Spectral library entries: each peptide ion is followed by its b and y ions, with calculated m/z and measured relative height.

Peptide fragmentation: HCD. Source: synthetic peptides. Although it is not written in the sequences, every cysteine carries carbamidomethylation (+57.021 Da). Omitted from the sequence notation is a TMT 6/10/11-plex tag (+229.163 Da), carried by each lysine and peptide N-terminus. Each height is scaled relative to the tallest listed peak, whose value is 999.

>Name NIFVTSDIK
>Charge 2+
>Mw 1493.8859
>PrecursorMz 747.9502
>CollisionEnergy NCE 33
#m/z (Th),I(rel),label
489.360,999,y2
344.213,666,b1
457.297,599,b2
604.366,599,b3
376.276,466,y1
703.434,400,b4
792.466,400,y5
1006.541,333,b7
1038.603,266,y7
691.419,200,y4
891.535,200,y6
804.482,133,b5
1151.687,67,y8

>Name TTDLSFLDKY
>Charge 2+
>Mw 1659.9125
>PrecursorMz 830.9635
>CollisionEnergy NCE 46
#m/z (Th),I(rel),label
547.292,999,b3
539.339,340,y2
747.409,210,b5
331.218,190,b1
660.377,190,b4
432.266,90,b2
654.366,70,y3
894.477,60,b6
1122.588,50,b8
767.450,40,y4
914.518,20,y5
1001.551,20,y6
1007.561,20,b7
1114.635,20,y7
501.279,10,y6++

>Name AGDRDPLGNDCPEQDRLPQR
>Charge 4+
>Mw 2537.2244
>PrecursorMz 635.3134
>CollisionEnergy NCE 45
#m/z (Th),I(rel),label
175.119,999,y1
620.810,899,b10++
372.696,789,b5++
400.230,609,y3
473.256,579,b3
513.314,360,y4
649.817,360,y10++
335.211,310,y5++
563.296,300,b9++
315.182,250,b4++
506.275,200,b8++
477.764,180,b7++
358.229,160,b2
569.802,150,y9++
456.754,140,y7++
301.207,130,b1
421.222,130,b6++
700.825,120,b11++
792.863,120,y13++
897.931,110,y15++
669.415,100,y5
744.384,100,b5
303.178,60,y2
707.331,40,y11++
849.405,40,y14++
1240.612,40,b10
200.619,30,y3++
521.275,30,y8++
675.980,30,b16+++
935.415,30,b15++
392.725,20,y6++
764.352,20,y12++

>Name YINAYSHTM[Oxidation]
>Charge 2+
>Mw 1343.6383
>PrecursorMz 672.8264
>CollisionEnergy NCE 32
#m/z (Th),I(rel),label
941.493,999,b6
854.461,599,b5
691.398,539,b4
590.303,330,b8++
620.361,200,b3
267.101,190,y2
539.780,190,b7++
393.234,100,b1
506.318,100,b2
1078.552,90,b7
404.160,80,y3
491.192,70,y4
166.053,60,y1
839.335,20,y7